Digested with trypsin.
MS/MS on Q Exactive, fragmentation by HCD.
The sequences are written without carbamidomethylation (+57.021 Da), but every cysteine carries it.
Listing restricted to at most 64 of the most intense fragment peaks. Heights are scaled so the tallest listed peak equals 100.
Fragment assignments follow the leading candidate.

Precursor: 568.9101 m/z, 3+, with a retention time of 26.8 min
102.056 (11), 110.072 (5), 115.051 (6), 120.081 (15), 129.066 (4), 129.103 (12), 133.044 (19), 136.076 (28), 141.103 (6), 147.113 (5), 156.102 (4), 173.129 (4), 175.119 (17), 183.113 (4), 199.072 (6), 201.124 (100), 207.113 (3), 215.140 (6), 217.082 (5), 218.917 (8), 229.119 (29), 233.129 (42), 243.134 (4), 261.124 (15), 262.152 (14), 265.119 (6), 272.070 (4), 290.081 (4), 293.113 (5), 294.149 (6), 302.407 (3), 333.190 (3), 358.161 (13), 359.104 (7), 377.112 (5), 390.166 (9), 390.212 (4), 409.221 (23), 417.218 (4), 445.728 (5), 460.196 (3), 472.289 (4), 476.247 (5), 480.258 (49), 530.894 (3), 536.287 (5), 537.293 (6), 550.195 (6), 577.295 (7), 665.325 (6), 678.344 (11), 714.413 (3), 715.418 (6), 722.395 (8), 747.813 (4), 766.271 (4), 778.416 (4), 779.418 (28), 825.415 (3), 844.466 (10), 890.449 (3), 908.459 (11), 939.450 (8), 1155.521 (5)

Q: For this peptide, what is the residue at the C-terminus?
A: R, arginine.

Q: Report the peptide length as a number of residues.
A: Residue count: 13.

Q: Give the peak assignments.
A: 480.258 is y4; 233.129 is a2; 779.418 is y6; 136.076 is immonium Y; 409.221 is y3; 133.044 is immonium C(cam); 175.119 is y1; 120.081 is immonium F; 261.124 is b2; 262.152 is y2; 102.056 is immonium E; 390.166 is b3; 722.395 is y5; 939.450 is y7; 359.104 is int(ECS-H2O); 265.119 is int(YE-CO); 199.072 is int(SE-H2O); 550.195 is b4; 217.082 is int(SE); 1155.521 is y9; 377.112 is int(ECS); 293.113 is int(YE); 272.070 is int(EC-H2O); 390.212 is y6^2; 290.081 is int(EC); 766.271 is b6; 460.196 is int(CGK[GG])

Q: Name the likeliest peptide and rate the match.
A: PYECSECGK[GG]AFSR
Confidence: 0.99
Close rivals: none